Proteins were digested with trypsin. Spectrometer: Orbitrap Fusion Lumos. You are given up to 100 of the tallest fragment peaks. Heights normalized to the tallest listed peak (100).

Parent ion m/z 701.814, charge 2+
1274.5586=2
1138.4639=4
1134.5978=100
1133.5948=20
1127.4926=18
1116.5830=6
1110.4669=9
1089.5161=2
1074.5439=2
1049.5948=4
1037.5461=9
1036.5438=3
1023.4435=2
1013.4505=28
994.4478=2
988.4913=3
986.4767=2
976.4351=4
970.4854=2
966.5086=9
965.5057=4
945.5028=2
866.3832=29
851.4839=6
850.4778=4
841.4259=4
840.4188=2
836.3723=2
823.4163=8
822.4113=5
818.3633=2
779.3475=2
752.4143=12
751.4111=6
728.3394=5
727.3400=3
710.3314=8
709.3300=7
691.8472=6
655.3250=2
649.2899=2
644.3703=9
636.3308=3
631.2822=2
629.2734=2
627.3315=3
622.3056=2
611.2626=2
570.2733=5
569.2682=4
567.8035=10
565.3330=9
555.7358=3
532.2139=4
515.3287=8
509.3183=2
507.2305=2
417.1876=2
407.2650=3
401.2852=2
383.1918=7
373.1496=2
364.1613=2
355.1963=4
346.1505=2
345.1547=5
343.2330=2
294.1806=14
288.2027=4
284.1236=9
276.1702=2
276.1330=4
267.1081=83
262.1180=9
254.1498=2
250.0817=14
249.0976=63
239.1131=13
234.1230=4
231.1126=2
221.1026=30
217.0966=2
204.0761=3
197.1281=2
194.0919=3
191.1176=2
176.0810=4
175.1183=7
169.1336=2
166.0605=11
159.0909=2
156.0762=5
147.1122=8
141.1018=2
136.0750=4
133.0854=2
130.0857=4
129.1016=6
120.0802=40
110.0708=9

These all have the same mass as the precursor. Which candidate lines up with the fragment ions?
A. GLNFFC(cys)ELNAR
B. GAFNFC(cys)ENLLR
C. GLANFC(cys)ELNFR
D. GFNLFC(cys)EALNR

B = GAFNFC(cys)ENLLR. Match counts for b and y ions: 1 for A, 11 for B, 1 for C and 1 for D.

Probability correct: 0.90
Fragment matches: 120.0802 [imm F], 175.1183 [y1], 276.1330 [b3], 288.2027 [y2], 373.1496 [b4-NH3], 401.2852 [y3], 507.2305 [y7++], 515.3287 [y4], 555.7358 [y8-NH3++], 629.2734 [y9-NH3++], 644.3703 [y5], 866.3832 [y6], 1013.4505 [y7], 1110.4669 [y8-NH3], 1127.4926 [y8], 1274.5586 [y9]